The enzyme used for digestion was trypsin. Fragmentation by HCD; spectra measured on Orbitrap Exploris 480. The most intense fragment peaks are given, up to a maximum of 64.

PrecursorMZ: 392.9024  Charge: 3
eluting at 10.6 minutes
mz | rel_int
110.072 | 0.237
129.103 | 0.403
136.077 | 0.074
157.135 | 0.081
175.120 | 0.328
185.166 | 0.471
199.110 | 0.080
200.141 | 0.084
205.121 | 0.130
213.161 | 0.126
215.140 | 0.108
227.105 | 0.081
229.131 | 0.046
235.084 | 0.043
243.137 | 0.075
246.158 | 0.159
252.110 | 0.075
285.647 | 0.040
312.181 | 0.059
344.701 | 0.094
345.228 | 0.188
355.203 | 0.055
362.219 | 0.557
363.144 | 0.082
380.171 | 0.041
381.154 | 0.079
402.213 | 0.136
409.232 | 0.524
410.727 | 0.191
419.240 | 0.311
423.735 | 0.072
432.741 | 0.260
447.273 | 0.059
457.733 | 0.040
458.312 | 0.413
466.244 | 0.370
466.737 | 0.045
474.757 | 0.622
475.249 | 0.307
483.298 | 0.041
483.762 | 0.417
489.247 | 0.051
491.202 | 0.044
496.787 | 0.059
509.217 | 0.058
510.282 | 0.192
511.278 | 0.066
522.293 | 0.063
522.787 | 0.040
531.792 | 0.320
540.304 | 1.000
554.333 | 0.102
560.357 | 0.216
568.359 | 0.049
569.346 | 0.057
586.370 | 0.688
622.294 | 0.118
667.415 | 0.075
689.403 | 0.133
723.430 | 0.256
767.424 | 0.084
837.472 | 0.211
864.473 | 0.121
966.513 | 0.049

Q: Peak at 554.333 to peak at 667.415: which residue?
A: A residue mass of 113.084, that of leucine or isoleucine (L/I), matches the observed gap of 113.082.

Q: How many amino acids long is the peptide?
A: It has 11 residues.

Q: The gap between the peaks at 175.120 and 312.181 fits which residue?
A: They sit 137.061 apart, and that matches histidine (H) (residue mass 137.059).

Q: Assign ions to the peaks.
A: 175.120 = y1+ +R, 312.181 = y2+ +H, 409.232 = y3+ +P, 205.121 = y3++, 510.282 = y4+ +T, 767.424 = y7+ +GSI, 864.473 = y8+ +P, 432.741 = y8++, 496.787 = y9++ +K, 554.333 = b6+, 667.415 = b7+ +I, 423.735 = y8-H2O++, 157.135 = a2+, 110.072 = imm(H)

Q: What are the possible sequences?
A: LAKPGSITPHR 0.99

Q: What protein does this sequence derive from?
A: Elongation factor Tu (tuf, A0A4P6HN18, Solidesulfovibrio carbinolicus), residues 296 to 306.

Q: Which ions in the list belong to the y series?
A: y1, y2, y3, y4, y7, y8 and y9.

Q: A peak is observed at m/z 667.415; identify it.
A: The signal at m/z 667.415 is annotated b7+: the first 7 residues (LAKPGSI), charge 1+.

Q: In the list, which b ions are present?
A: b6 and b7.